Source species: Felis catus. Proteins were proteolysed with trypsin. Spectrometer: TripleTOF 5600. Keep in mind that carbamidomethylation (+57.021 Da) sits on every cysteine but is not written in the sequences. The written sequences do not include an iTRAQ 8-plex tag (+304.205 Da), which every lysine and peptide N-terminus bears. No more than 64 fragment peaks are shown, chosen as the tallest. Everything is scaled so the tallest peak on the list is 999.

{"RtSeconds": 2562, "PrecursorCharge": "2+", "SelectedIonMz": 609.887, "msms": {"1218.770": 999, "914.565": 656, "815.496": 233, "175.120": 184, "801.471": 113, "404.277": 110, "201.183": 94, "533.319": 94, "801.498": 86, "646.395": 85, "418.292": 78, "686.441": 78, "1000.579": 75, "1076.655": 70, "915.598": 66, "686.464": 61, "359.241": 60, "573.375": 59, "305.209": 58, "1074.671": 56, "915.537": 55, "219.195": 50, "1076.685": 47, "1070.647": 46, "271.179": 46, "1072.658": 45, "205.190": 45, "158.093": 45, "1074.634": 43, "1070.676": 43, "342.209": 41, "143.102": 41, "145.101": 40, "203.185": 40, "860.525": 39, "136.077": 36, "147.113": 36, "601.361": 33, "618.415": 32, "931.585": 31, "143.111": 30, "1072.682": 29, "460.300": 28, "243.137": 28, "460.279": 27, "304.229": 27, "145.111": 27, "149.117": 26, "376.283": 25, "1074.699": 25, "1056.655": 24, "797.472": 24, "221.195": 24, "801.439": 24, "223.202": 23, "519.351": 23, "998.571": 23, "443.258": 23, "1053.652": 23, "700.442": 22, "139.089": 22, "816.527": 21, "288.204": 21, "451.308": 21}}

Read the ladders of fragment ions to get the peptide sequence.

Neutral mass 1217.759 Da (precursor m/z 609.887, 2+).

y series, C-terminal end first, starting from the mass of water plus a proton (19.018):
y1 175.120: +156.102 = R
y2 288.204: +113.084 = L/I
y3 359.241: +71.037 = A
y5 601.361: +242.120 = possibly E + L/I, or N + Q (order not shown)
y6 700.442: +99.081 = V
y7 801.471: +101.029 = T
Step from the last y ion to MH+: 417.30 = L/I with the terminal +304.21

The b series is read from the N-terminus and starts from a proton (1.007):
b1 418.292: +417.285 = L/I with the terminal +304.21
b2 519.351: +101.059 = T
b3 618.415: +99.064 = V
b5 860.525: +242.110 = possibly E + L/I, or N + Q (order not shown)
How far from the last b ion to MH+ minus water? 340.23 = residues not identified by this step

These steps get as far as LTV(242.110 Da)ALR, leaving the gaps open. Each L may be isoleucine.

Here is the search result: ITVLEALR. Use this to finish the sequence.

- LE: calculated 242.127, observed 242.110
Total: 1217.765 Da calculated, 1217.759 Da from the precursor.

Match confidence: 99%
Labelled peaks:
1218.770,precursor
175.120,y1
801.471,y7
418.292,b1
359.241,y3
271.179,y2-NH3
158.093,y1-NH3
342.209,y3-NH3
860.525,b5
601.361,y5
618.415,b3
931.585,b6
519.351,b2
700.442,y6
288.204,y2